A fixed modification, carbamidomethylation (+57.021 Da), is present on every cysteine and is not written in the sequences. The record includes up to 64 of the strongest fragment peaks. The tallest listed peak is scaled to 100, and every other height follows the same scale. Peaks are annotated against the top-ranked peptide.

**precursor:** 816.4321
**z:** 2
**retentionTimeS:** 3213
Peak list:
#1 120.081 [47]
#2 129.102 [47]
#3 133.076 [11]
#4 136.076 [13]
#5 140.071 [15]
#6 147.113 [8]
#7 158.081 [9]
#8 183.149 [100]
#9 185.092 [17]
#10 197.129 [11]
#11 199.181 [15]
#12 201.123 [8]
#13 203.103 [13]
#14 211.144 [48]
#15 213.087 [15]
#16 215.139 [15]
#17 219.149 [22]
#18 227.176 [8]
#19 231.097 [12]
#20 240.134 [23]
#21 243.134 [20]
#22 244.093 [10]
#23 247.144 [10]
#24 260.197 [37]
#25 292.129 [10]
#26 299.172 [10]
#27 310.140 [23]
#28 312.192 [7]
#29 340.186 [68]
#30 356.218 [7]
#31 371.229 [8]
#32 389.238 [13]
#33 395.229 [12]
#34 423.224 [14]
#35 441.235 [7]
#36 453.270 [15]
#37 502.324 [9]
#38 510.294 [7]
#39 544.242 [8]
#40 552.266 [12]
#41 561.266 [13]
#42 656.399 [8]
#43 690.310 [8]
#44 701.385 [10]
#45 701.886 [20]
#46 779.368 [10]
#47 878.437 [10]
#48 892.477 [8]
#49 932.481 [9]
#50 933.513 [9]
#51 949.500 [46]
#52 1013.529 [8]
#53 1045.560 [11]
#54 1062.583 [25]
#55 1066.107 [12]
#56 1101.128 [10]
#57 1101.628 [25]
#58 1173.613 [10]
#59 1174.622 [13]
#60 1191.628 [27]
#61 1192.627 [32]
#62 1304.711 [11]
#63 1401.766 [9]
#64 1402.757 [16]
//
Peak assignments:
m/z 120.081: imm(F)
m/z 203.103: a2
m/z 213.087: b2-H2O
m/z 231.097: b2
m/z 260.197: y2
m/z 310.140: b3-H2O
m/z 312.192: int TPI
m/z 340.186: int PIE
m/z 356.218: int IEL
m/z 371.229: y3-H2O
m/z 389.238: y3
m/z 423.224: b4-H2O
m/z 441.235: b4
m/z 453.270: int PIEL
m/z 502.324: y4
m/z 510.294: int PIELG
m/z 552.266: b5-H2O
m/z 701.385: y12²⁺
m/z 892.477: y7
m/z 932.481: y8-NH3
m/z 949.500: y8
m/z 1045.560: y9-NH3
m/z 1062.583: y9
m/z 1173.613: y10-H2O
m/z 1174.622: y10-H2O iso1
m/z 1191.628: y10
m/z 1192.627: y10 iso1
m/z 1304.711: y11
m/z 1401.766: y12
Candidates:
* ETPIELGFDQIEKI: confident
Formula: C74H118N16O25 | Error: +2.6 ppm | Cleavages seen: 9 of 13 | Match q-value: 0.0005 | Source protein: Transcription termination/antitermination protein NusG (nusG, F4LRE8) | Position in protein: 161-174 | Protein's organism: Tepidanaerobacter acetatoxydans | Precursor neutral mass: 1630.850 Da

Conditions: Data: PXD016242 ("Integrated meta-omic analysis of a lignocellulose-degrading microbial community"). Experimental condition: organism: SEM1b microbial consortium (Ruminiclostridium thermocellum, Coprothermobacter proteolyticus, Methanothermobacter thermautotrophicus and others); material: cells from culture; medium: spruce cellulose medium; time: 13 h. enzyme=trypsin. Instrument used: Q Exactive. Fragmentation used: HCD.